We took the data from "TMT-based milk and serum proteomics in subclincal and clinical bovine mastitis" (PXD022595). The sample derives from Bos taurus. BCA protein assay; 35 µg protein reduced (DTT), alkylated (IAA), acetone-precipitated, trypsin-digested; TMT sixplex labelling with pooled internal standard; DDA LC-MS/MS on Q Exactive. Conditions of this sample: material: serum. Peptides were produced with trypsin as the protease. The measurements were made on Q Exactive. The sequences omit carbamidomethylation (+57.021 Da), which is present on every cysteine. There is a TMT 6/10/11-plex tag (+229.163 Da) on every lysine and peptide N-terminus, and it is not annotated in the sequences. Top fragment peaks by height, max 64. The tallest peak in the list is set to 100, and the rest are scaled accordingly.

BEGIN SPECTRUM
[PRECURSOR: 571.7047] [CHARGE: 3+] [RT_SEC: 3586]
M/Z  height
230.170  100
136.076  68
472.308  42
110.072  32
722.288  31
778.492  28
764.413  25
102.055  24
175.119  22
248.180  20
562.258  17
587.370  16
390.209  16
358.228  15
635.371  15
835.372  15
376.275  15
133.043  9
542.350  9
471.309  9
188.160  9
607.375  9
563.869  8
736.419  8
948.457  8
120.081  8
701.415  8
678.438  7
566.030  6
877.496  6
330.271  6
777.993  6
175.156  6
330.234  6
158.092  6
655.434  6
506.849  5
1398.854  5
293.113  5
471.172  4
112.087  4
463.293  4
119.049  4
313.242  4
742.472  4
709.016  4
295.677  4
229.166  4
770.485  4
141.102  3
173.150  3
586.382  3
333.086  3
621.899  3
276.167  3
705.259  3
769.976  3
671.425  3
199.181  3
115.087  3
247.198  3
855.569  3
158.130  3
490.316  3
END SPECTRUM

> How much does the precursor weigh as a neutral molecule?
Applying (m/z − 1.00728) × 3 yields 1712.092 Da.

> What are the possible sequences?
QLALKNPNK
Probability: 99%

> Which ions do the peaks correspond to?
{"230.170": "cleaved tag", "330.234": "a1", "358.228": "b1", "376.275": "y1", "471.309": "b2", "472.308": "y2-18", "490.316": "y2", "506.849": "b5^2", "542.350": "b3", "563.869": "b6^2", "566.030": "precursor-17^3", "586.382": "y6^2", "587.370": "y3", "621.899": "y7^2", "655.434": "b4", "678.438": "y8^2", "701.415": "y4"}

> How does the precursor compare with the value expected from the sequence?
Theoretical m/z 571.7045; mass error +0.3 ppm.

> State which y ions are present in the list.
y1, y2, y3, y4, y6, y7 and y8.

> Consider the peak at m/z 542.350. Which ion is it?
The peak at m/z 542.350 comes from b3, that is, the first 3 residues (QLA), charge 1+.